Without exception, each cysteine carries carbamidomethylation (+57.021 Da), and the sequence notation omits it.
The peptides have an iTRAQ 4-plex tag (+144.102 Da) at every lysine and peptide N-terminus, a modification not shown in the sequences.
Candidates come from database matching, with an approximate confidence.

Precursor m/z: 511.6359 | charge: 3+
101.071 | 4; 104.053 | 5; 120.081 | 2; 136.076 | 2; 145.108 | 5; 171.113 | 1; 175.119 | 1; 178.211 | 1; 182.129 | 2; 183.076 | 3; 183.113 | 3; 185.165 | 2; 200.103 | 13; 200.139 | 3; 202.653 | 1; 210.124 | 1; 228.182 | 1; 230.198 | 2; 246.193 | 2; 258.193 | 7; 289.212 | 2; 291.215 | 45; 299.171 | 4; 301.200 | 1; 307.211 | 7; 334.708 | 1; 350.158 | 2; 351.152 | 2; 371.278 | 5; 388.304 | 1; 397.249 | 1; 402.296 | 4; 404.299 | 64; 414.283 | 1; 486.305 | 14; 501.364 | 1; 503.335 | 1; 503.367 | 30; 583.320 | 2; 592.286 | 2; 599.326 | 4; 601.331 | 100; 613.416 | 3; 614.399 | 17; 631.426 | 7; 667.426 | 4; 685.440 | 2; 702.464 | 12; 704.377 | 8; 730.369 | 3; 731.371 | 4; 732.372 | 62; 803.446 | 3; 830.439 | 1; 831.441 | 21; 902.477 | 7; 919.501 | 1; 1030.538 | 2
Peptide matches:
- LIDDMVAQVLK (confidence 99%)
Modifications: only the fixed ones
Elemental formula: C63[13C]6H121N15[15N]2O19S
Calculated monoisotopic mass: 1531.8887 Da
Mass error: -1.9 ppm
Backbone bonds with an ion: 10 of 10
Protein: Isocitrate dehydrogenase [NADP], mitochondrial (Idh2, P54071)
Measured neutral mass: 1531.886 Da
Ions assigned: b4 = 601.33, y2 = 404.30, b5 = 732.37, y1 = 291.22, y3 = 503.37, b6 = 831.44, y4-NH3 = 614.40, b3 = 486.31, internal AQ = 200.10, y5 = 702.46, a5 = 704.38, b1 = 258.19, y4 = 631.43, b7 = 902.48, cleaved tag = 145.11, imm. M = 104.05, b2 = 371.28, imm. Q = 101.07, internal VAQ = 299.17, y4-H2O = 613.42, a6 = 803.45, a1 = 230.20, b8 = 1030.54, y5-NH3 = 685.44, b4-H2O = 583.32, y2++ = 202.65, internal VA = 171.11

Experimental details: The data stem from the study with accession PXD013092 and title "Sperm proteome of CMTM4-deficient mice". The sample originates from Mus musculus. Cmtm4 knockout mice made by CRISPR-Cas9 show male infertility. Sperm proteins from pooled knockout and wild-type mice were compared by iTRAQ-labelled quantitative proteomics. Sample details: material: sperm; itraq mix: Cmtm4 knockout and wild type. Peptides were produced with trypsin as the protease. Tandem mass spectra were obtained on Q Exactive.